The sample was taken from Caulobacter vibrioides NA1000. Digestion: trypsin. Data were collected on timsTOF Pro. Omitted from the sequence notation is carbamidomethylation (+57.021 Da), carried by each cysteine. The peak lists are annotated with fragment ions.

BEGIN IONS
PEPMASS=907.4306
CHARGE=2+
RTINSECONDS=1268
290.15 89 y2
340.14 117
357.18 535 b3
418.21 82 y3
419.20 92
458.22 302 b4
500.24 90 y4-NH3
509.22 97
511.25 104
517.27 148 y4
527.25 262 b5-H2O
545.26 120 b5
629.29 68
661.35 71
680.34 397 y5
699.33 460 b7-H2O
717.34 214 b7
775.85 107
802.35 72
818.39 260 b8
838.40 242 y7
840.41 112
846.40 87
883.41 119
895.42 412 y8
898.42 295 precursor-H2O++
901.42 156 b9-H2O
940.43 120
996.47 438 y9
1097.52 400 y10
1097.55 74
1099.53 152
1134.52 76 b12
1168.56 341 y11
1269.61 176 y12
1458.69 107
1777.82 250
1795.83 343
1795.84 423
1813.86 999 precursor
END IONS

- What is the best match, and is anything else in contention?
  - NLETSTATTGGTYVQDR - 99%

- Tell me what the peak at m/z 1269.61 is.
  m/z: 1269.61 | Ion: y12 | Description: the last 12 residues (TATTGGTYVQDR), charge 1+

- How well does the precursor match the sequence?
  The expected m/z is 907.4318, making the error -1.3 ppm.